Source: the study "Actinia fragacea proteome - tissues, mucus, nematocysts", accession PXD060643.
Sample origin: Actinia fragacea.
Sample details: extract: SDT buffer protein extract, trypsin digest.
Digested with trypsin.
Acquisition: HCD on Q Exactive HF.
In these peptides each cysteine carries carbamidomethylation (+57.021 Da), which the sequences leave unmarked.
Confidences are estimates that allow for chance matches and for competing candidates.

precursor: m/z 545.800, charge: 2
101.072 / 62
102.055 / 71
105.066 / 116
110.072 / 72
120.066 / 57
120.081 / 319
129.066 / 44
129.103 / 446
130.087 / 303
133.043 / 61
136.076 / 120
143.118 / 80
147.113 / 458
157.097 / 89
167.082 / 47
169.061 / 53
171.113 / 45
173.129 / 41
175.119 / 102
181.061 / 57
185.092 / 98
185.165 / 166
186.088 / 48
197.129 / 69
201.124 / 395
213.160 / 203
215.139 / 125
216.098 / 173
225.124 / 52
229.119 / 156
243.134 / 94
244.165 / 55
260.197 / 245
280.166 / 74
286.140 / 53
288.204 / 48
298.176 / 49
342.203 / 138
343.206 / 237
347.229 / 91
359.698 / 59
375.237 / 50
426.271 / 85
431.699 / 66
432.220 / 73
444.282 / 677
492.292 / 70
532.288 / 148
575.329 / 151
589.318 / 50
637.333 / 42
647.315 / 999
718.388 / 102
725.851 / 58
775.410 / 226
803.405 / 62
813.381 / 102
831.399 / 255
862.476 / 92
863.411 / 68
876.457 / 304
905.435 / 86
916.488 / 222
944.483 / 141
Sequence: DIFRDPSLK
P(correct): 0.99
Runners-up: -
PTMs: none; Calculated monoisotopic mass: 1089.5819 Da; Share of listed intensity explained: 58%; Backbone bonds with an ion: 6 of 8; Protein: 60S ribosomal protein L27 (LOC116301138, A0A6P8IGQ3); Order not shown by the fragments: D1-I2, F3-R4
Peak identities:
101.072 / 62 (?)
102.055 / 71 (?)
105.066 / 116 (?)
110.072 / 72 (?)
120.066 / 57 (?)
120.081 / 319 (F immonium)
129.066 / 44 (?)
129.103 / 446 (y1-H2O+)
130.087 / 303 (y1-NH3+)
133.043 / 61 (?)
136.076 / 120 (?)
143.118 / 80 (?)
147.113 / 458 (y1+)
157.097 / 89 (PS-CO internal)
167.082 / 47 (PS-H2O internal)
169.061 / 53 (?)
171.113 / 45 (?)
173.129 / 41 (?)
175.119 / 102 (?)
181.061 / 57 (?)
185.092 / 98 (PS internal)
185.165 / 166 (?)
186.088 / 48 (?)
197.129 / 69 (?)
201.124 / 395 (a2+)
213.160 / 203 (?)
215.139 / 125 (?)
216.098 / 173 (?)
225.124 / 52 (?)
229.119 / 156 (b2+)
243.134 / 94 (?)
244.165 / 55 (?)
260.197 / 245 (y2+)
280.166 / 74 (PSL-H2O internal)
286.140 / 53 (?)
288.204 / 48 (?)
298.176 / 49 (PSL internal)
342.203 / 138 (?)
343.206 / 237 (?)
347.229 / 91 (y3+)
359.698 / 59 (?)
375.237 / 50 (?)
426.271 / 85 (y4-H2O+)
431.699 / 66 (?)
432.220 / 73 (?)
444.282 / 677 (y4+)
492.292 / 70 (?)
532.288 / 148 (b4+)
575.329 / 151 (?)
589.318 / 50 (?)
637.333 / 42 (?)
647.315 / 999 (b5+)
718.388 / 102 (?)
725.851 / 58 (?)
775.410 / 226 (?)
803.405 / 62 (a7+)
813.381 / 102 (?)
831.399 / 255 (b7+)
862.476 / 92 (y7+)
863.411 / 68 (?)
876.457 / 304 (?)
905.435 / 86 (?)
916.488 / 222 (a8+)
944.483 / 141 (b8+)